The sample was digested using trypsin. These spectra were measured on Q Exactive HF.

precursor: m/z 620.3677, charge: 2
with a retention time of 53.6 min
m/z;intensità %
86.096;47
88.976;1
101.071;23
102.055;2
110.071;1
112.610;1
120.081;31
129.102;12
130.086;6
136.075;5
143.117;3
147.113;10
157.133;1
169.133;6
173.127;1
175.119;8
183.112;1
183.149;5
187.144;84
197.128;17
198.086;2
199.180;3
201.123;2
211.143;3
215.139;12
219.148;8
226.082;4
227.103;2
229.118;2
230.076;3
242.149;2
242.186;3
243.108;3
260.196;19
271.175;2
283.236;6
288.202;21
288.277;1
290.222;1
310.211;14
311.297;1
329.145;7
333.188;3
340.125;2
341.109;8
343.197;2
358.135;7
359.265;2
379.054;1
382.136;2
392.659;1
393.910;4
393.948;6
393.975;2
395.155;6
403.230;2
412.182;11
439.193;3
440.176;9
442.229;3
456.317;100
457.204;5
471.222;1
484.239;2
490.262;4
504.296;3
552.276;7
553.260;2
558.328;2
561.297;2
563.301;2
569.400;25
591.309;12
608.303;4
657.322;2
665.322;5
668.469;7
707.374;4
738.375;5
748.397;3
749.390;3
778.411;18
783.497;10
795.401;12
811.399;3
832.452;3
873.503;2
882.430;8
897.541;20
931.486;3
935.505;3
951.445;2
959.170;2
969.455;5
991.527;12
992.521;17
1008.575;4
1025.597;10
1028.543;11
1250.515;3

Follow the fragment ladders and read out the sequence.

Converting the precursor at m/z 620.3677 (2+) to neutral mass gives 1238.721 Da.

y series read C-terminus first; origin at water plus a proton (19.018):
y1 147.113: +128.095 = K
y2 260.196: +113.083 = L/I
y3 359.265: +99.069 = V
y4 456.317: +97.052 = P
y5 569.400: +113.083 = L/I
y6 668.469: +99.069 = V
y7 783.497: +115.028 = D
y8 897.541: +114.044 = N
y9 1025.597: +128.056 = Q
Mass difference, last y ion to MH+: 214.13 = a gap consistent with L/I + T

b ions: N-terminus first, starting mass one proton (1.007):
b2 215.139: +214.132 = a gap consistent with L/I + T
b3 343.197: +128.058 = Q

The steps fix [214.132 Da]QNDVLPVLK, where a mass stands for residues that they leave open. L = Leu or Ile.

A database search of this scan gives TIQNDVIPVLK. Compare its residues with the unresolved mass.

- TI: calculated 214.132, observed 214.132
Its calculated mass is 1238.723 Da, and the precursor gives 1238.721.

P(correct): 99%
Labelled peaks: 86.096 [imm(L/I)], 101.071 [imm(Q)], 129.102 [y1-H2O], 130.086 [y1-NH3], 147.113 [y1], 183.149 [int. IP-CO], 187.144 [a2], 197.128 [b2-H2O], 211.143 [int. IP], 215.139 [b2], 230.076 [int. ND], 242.149 [int. IQ], 242.186 [y2-H2O], 243.108 [int. QN], 260.196 [y2], 310.211 [int. VIP], 329.145 [int. NDV], 343.197 [b3], 358.135 [int. QND], 359.265 [y3], 442.229 [int. NDVI], 456.317 [y4], 457.204 [int. QNDV], 471.222 [int. IQND], 504.296 [y9-H2O(2+)], 569.400 [y5], 668.469 [y6], 783.497 [y7], 897.541 [y8], 1008.575 [y9-NH3], 1025.597 [y9]
Likely also present: IIEHDVALSSGFTSDLR, 3+, precursor 620.65. Ions: 175.119 [y1], 288.202 [y2], 403.230 [y3], 490.262 [y4], 591.309 [y5], 608.303 [b5], 707.374 [b6], 738.375 [y6], 778.411 [b7], 795.401 [y7], 882.430 [y8], 969.455 [y9]